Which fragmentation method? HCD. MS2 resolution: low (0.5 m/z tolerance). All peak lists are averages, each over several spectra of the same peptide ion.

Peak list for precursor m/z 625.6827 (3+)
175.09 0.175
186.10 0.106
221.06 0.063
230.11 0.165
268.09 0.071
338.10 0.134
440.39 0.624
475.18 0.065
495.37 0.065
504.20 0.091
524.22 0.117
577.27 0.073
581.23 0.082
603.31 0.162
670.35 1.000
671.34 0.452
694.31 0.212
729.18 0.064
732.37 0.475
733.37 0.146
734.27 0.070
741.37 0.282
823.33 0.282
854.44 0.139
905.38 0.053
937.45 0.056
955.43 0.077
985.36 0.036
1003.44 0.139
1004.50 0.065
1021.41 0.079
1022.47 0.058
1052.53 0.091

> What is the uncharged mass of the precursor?
Evaluating 3 × (m/z − 1.00728) gives 1874.026 Da.

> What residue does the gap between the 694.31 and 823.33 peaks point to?
With a residue mass of 129.04, glutamate (E) matches the gap of 129.02.

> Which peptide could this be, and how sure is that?
LSHVSAVEPTLAPVAVER
Estimated confidence: 0.99

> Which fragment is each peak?
y1 at 175.09, y6 at 670.35, y7 at 741.37, y8 at 854.44, y9 at 955.43, y10 at 1052.53, b3 at 338.10, b5 at 524.22, b7 at 694.31, b8 at 823.33, b10 at 1021.41, b12(2+) at 603.31, y9-H2O at 937.45, b6-H2O at 577.27, b10-H2O at 1003.44, y6 iso1 at 671.34, b10-H2O iso1 at 1004.50, b10 iso1 at 1022.47

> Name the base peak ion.
Ion: y6. m/z: 670.35. Corresponds to the last 6 residues (PVAVER), charge 1+.